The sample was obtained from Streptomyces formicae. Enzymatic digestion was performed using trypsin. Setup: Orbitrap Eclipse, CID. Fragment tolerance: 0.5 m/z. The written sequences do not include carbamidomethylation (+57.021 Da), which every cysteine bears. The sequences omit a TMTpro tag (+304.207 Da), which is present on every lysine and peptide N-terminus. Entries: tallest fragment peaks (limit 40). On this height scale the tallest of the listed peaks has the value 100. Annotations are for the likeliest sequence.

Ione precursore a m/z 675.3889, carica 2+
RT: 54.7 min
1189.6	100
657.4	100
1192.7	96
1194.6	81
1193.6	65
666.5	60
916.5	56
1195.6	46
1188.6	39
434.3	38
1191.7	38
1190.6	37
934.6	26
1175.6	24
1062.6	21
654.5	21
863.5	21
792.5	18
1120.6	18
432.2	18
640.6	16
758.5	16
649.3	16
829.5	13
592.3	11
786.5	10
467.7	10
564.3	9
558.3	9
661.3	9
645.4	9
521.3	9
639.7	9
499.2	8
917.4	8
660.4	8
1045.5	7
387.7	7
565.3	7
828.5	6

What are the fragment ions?
558.3 [y5], 758.5 [y7 +SI], 829.5 [y8 +A], 916.5 [y9 +S], 434.3 [b1 +E], 521.3 [b2 +S], 592.3 [b3 +A], 792.5 [b5 +SI], 863.5 [b6 +A], 934.6 [b7 +A], 1062.6 [b8 +Q], 1175.6 [b9 +I], 654.5 [y6-NH3], 661.3 [b4-H2O], 1045.5 [b8-NH3], 564.3 [a3], 666.5 [precursor-H2O++], 917.4 [y9 isotope]

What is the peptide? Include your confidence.
ESASIAAQIR
Probability correct: 99%
Other possibilities: -

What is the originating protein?
FAD-dependent oxidoreductase (KY5_5986c, A0A291QHP9), residues 140 to 149.